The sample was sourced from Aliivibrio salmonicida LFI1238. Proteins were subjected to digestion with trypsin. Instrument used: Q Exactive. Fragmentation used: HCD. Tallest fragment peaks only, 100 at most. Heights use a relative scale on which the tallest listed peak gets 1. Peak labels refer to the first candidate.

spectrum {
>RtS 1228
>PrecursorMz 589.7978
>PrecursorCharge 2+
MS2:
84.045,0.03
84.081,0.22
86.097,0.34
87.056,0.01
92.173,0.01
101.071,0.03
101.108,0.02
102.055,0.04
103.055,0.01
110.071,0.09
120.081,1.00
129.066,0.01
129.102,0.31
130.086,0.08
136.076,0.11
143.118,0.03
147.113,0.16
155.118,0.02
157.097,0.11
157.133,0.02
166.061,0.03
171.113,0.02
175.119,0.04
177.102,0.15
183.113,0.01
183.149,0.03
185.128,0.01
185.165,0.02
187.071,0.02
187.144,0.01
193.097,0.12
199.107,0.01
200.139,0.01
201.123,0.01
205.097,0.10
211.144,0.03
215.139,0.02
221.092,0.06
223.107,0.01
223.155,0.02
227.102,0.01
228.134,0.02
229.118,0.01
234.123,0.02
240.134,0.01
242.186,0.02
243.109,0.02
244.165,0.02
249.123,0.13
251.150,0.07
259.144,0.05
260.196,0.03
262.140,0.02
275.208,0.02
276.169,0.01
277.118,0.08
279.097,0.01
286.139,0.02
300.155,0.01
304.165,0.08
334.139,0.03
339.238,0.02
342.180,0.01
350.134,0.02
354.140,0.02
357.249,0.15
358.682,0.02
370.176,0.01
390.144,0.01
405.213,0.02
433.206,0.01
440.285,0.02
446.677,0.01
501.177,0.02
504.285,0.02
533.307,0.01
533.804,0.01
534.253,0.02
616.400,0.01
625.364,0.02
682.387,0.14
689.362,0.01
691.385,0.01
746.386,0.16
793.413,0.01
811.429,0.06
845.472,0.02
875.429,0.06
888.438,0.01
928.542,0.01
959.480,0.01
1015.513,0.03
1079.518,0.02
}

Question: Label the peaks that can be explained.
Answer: {"120.081": "imm F", "86.097": "imm L/I", "129.102": "a2", "84.081": "imm K-17", "746.386": "y7", "147.113": "y1", "357.249": "y3", "177.102": "int GF-28", "682.387": "y7-64", "249.123": "int FE-28", "157.097": "b2", "205.097": "int GF", "277.118": "int FE", "130.086": "y1-17", "304.165": "b3", "875.429": "y8", "811.429": "y8-64", "102.055": "imm E", "84.045": "imm E-18", "101.071": "imm Q", "211.144": "int PL", "183.149": "int PL-28", "334.139": "int GFE", "260.196": "y2", "1015.513": "y10-64", "440.285": "y4-64", "625.364": "y6-64", "504.285": "y4", "243.109": "int GGQ", "1079.518": "y10", "242.186": "y2-18", "339.238": "y3-18", "405.213": "a4", "187.071": "int EG", "101.108": "imm K", "433.206": "b4", "689.362": "y6", "276.169": "a3", "390.144": "int GGQM(ox)"}

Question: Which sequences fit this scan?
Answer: VGFEGGQM(ox)PLK (0.99)